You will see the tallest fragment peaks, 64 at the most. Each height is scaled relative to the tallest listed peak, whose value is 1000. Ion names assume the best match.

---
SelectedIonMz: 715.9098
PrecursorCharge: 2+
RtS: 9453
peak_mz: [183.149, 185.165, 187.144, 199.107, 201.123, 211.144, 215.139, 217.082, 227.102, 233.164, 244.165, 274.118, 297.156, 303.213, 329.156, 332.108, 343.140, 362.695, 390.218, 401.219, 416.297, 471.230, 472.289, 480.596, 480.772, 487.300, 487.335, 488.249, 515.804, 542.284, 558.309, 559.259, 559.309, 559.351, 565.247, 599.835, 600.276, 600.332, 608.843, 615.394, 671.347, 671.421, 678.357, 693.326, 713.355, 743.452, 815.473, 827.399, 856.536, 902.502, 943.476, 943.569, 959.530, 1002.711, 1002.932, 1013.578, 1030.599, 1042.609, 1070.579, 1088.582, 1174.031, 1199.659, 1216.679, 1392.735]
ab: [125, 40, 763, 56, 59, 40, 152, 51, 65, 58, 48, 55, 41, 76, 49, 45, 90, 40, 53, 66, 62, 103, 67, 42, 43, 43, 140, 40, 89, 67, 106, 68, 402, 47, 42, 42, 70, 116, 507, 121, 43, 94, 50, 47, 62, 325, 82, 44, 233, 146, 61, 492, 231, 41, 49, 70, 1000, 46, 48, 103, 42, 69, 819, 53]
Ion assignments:
  303.213 y2
  416.297 y3
  487.335 y4
  615.394 y5
  743.452 y6
  856.536 y7
  943.569 y8
  472.289 y8²⁺
  1030.599 y9
  515.804 y9²⁺
  1216.679 y10
  608.843 y10²⁺
  215.139 b2
  401.219 b3
  488.249 b4
  1013.578 y9-NH3
  1199.659 y10-NH3
  599.835 y10-H2O²⁺
  600.332 y10-NH3²⁺
  187.144 a2
  201.123 internal-SL
  274.118 internal-WS
Possible peptides:
  TLWSSLQQALRK, 99%
PTMs: none
Monoisotopic mass: 1429.8041 Da
Intensity explained: 64%
Bonds covered: 9 of 11
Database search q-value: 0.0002
Protein match: DUF541 domain-containing protein (CT1867, Q8KBC2)
Residues: 59-70
Organism: Chlorobaculum tepidum
Termini: one end was not made by the enzyme

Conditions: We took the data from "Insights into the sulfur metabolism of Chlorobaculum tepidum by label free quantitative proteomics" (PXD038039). Species: Chlorobaculum tepidum TLS. Conditions of this sample: material: whole cell lysate; time: 40 hours post incubation. The enzyme used for digestion was trypsin. Fragmentation was carried out by HCD.